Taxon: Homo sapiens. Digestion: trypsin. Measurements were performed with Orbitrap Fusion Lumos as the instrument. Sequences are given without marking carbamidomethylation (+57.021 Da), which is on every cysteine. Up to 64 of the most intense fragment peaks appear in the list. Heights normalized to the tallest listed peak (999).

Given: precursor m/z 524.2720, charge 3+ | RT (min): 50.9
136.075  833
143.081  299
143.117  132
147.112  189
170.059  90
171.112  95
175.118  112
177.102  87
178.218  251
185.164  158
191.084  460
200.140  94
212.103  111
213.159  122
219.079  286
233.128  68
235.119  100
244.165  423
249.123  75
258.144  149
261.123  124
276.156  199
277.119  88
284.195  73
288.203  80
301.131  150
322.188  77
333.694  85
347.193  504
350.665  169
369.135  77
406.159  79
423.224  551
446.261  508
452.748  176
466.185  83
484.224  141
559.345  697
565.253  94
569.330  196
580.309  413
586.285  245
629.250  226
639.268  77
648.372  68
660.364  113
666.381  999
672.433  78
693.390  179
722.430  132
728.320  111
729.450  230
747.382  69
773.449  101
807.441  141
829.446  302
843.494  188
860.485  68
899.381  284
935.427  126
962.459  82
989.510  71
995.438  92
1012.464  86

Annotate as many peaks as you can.
- y1 +K, 147.11
- y2 +E, 276.16
- y3 +A, 347.19
- y4 +V, 446.26
- y5 +L, 559.35
- y6 +L, 672.43
- y7 +G, 729.45
- y8 +N, 843.49
- b2 +YP, 261.12
- b5 +HCA, 629.25
- b6 +V, 728.32
- b8 +NG, 899.38
- b9 +L, 1012.46
- y2-H2O, 258.14
- b9-NH3, 995.44
- a2, 233.13
- int. GLL, 284.20
- int. HCA, 369.14
- int. PHCA, 466.19
- int. PHCAV, 565.25
- imm(Y), 136.08

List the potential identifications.
YPHCAVNGLLVAEK
Estimated probability: 0.99

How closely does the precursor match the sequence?
Compared with the calculated m/z (524.2731), the error amounts to -2.0 ppm.

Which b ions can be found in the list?
b2, b5, b6, b8 and b9.

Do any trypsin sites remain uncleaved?
Zero.

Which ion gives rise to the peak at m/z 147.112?
mz=147.112; ion=y1; description=the last residue (K), charge 1+